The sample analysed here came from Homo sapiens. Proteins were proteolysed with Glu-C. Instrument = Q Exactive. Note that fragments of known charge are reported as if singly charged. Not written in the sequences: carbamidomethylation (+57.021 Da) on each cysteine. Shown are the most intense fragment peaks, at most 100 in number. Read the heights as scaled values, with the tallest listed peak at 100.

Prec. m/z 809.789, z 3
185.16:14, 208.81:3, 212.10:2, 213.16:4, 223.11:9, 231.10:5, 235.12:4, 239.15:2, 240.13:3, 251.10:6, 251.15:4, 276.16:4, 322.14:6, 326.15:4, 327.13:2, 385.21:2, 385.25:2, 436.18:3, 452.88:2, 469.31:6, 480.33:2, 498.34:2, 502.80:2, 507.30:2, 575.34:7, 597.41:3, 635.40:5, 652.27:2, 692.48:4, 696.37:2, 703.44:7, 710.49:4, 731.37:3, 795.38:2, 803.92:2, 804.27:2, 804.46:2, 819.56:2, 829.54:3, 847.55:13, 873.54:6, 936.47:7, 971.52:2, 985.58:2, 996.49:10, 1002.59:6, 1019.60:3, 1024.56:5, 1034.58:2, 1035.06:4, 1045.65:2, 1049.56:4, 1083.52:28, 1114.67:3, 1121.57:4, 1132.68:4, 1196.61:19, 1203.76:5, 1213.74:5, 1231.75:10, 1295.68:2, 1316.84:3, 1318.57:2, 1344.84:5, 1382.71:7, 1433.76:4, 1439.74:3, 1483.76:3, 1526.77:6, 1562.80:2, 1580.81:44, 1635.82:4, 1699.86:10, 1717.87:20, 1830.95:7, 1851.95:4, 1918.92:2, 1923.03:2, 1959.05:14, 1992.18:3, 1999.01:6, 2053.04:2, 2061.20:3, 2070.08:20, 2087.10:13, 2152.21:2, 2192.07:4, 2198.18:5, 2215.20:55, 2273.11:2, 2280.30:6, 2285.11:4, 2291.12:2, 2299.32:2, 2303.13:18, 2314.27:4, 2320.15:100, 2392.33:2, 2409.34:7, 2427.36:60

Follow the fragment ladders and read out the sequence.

Neutral mass 2426.345 Da (precursor m/z 809.789, 3+).

y series (read from the C-terminus; start 19.018, water plus a proton):
y2 276.16: +257.14 = possibly E + K, or R + T (order not shown)
y3 436.18: +160.02 = C(+57.02)
y(n) 996.49: +560.31 = an open gap
y(n) 1083.52: +87.03 = S
y(n) 1196.61: +113.09 = L/I
y(n) 1295.68: +99.07 = V
y(n) 1382.71: +87.03 = S
y(n) 1483.76: +101.05 = T
y(n) 1580.81: +97.05 = P
y(n) 1717.87: +137.06 = H
y(n) 1830.95: +113.08 = L/I
y(n) 1959.05: +128.10 = K
y(n) 2087.10: +128.05 = Q
y(n) 2215.20: +128.10 = K
y(n) 2314.27: +99.07 = V
Whole peptide (MH+) minus the last y ion: 113.08 = L/I

Beginning at a proton (1.007), read the b ions from the N-terminus:
b2 213.16: +212.15 = possibly L/I + V (order not shown)
b4 469.31: +256.15 = possibly K + Q (order not shown)
b5 597.41: +128.10 = K
b6 710.49: +113.08 = L/I
b7 847.55: +137.06 = H
b9 1045.65: +198.10 = possibly P + T (order not shown)
b10 1132.68: +87.03 = S
b11 1231.75: +99.07 = V
b12 1344.84: +113.09 = L/I
b(n) 1992.18: +647.34 = an open gap
b(n) 2152.21: +160.03 = C(+57.02)
b(n) 2280.30: +128.09 = K
Subtracting water and the last b ion from MH+: 129.04 = E

So far the sequence reads LVKQKLHPTSVLS(560.31 Da)CKE, with masses in place of the unread parts. Each L may be isoleucine.

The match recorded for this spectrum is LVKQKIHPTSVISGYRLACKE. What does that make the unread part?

- GYRLA: calculated 560.307, observed 560.31
Calculated mass 2426.347 Da; observed 2426.345 Da.

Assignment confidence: very strong, 99%
Ion assignments: {"185.16": "a2", "213.16": "b2", "235.12": "int(HP)", "251.15": "int(IH)", "276.16": "y2", "385.21": "int(PTSV)", "385.25": "int(KQK)", "436.18": "y3", "469.31": "b4", "498.34": "int(KQKI)", "507.30": "int(QKIH)", "597.41": "b5", "692.48": "b6-H2O", "710.49": "b6", "819.56": "a7", "829.54": "b7-H2O", "847.55": "b7", "971.52": "y17-NH3²⁺", "996.49": "y8", "1035.06": "y18-H2O²⁺", "1045.65": "b9", "1083.52": "y9", "1114.67": "b10-H2O", "1132.68": "b10", "1196.61": "y10", "1203.76": "a11", "1213.74": "b11-H2O", "1231.75": "b11", "1295.68": "y11", "1316.84": "a12", "1344.84": "b12", "1382.71": "y12", "1483.76": "y13", "1562.80": "y14-H2O", "1580.81": "y14", "1699.86": "y15-H2O", "1717.87": "y15", "1830.95": "y16", "1959.05": "y17", "1992.18": "b18", "2070.08": "y18-NH3", "2087.10": "y18", "2152.21": "b19", "2198.18": "y19-NH3", "2215.20": "y19", "2280.30": "b20", "2314.27": "y20", "2427.36": "parent"}